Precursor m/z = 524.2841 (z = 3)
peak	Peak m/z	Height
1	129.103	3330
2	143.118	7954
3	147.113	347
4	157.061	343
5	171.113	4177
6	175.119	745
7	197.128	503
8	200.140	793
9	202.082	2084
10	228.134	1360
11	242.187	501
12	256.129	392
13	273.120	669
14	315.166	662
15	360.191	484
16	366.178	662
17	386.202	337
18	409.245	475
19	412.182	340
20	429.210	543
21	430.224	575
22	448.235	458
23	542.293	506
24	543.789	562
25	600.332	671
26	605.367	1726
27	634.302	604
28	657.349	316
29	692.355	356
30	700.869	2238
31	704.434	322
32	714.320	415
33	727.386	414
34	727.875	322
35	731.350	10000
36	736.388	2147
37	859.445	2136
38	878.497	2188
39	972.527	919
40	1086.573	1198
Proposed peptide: VASNLNLKPGEC[+57.0215]LR
Estimated probability: 99%
Mods: carbamidomethylation on C12
Formula: C66H115N21O21S
Calculated mass: 1569.8297 Da
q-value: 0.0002
Protein: Galectin-1 (LGALS1, P09382)
Position in protein: 6-19
Measured neutral mass: 1569.830 Da
Cleavage: one end was not made by the enzyme
Residues whose order the peaks leave open: G10-E11, C12-L13
Peaks accounted for:
a2 143.118
b2 171.113
y1 175.119
NL-CO internal 200.140
SN internal 202.082
NL internal 228.134
LK internal 242.187
ASN internal 273.120
SNL internal 315.166
y6++ 366.178
ASNL internal 386.202
SNLN internal 429.210
y7++ 430.224
y3 448.235
y9++ 543.789
y10++ 600.332
y5 634.302
y11++ 657.349
y12-NH3++ 692.355
y12++ 700.869
y6-NH3 714.320
y13-H2O++ 727.386
y13-NH3++ 727.875
y6 731.350
y13++ 736.388
y7 859.445
y8 972.527
y9 1086.573

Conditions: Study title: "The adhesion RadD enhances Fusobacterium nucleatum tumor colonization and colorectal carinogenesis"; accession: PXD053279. organism=Homo sapiens. Surface biotinylated F. nucleatum membrane proteins were bound to streptavidin agarose and incubated with HCT116 membrane proteins. Eluates were reduced, alkylated and trypsin digested, then analysed on a Q Exactive HF. Recorded for this sample: strain: HCT116 (prey membrane proteins); material: streptavidin pull-down eluate; genotype: wild type F. nucleatum bait; treatment: bait: biotinylated F. nucleatum membrane proteins. Digestion of the proteins employed trypsin. Acquisition: HCD on Q Exactive HF.